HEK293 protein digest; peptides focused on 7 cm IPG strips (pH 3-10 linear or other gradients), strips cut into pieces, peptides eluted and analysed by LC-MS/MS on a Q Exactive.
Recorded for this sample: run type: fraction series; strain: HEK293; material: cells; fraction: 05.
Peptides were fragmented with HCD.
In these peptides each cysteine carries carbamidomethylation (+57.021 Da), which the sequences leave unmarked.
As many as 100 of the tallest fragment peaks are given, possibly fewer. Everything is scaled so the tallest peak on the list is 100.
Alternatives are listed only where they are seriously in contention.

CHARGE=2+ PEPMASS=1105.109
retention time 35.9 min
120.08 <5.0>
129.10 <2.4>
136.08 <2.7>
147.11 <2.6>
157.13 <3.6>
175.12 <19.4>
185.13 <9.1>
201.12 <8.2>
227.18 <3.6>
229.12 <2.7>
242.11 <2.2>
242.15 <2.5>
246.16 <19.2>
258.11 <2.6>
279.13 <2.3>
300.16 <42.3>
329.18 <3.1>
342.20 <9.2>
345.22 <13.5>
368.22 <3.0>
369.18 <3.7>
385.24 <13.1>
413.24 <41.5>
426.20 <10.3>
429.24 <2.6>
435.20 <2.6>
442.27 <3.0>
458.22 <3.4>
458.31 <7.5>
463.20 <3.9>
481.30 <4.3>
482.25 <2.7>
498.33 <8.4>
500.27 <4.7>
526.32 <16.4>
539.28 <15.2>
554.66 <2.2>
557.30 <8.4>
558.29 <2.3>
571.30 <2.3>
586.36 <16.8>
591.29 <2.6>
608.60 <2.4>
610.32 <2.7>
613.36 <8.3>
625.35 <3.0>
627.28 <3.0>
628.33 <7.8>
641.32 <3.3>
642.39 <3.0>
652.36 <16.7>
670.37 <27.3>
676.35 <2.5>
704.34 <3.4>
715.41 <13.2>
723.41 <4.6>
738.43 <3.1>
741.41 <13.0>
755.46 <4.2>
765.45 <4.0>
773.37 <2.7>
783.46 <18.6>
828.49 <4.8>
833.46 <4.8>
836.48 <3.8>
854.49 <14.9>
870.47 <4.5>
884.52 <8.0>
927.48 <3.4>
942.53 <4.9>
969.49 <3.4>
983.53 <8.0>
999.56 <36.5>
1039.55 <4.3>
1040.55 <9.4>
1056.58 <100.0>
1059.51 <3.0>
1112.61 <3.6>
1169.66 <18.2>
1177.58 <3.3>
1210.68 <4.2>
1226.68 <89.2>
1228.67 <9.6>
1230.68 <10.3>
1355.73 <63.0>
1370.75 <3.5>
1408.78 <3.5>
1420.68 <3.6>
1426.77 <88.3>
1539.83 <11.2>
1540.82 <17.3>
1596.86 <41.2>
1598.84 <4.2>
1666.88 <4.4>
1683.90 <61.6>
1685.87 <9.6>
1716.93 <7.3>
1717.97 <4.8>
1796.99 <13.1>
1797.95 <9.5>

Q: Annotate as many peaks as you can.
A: y1 +R (175.12); y2 +A (246.16); y3 +V (345.22); y4 +L (458.31); y5 +Q (586.36); y6 +E (715.41); y7 +I (828.49); y8 +N (942.53); y9 +G (999.56); y10 +G (1056.58); y11 +L (1169.66); y12 +G (1226.68); y13 +E (1355.73); y14 +A (1426.77); y15 +L (1539.83); y16 +G (1596.86); y17 +S (1683.90); y18 +L (1796.99); b2 +AL (185.13); b3 +D (300.16); b4 +L (413.24); b5 +L (526.32); b6 +S (613.36); b7 +G (670.37); b8 +L (783.46); b9 +A (854.49); b10 +E (983.53); b11 +G (1040.55); y10-NH3 (1039.55); y17-NH3 (1666.88); y17-H2O^2 (833.46); b7-H2O (652.36); b8-H2O (765.45); b9-H2O (836.48); a2 (157.13); a4 (385.24); a5 (498.33); a7 (642.39); a8 (755.46); int(LS) (201.12); int(LL) (227.18); int(LD) (229.12); int(QL) (242.15); int(EQ) (258.11); int(SGLA) (329.18); int(LDL) (342.20); int(DLLS) (429.24)

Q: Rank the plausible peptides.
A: ALDLLSGLAEGLGGNIEQLVAR, probability 0.99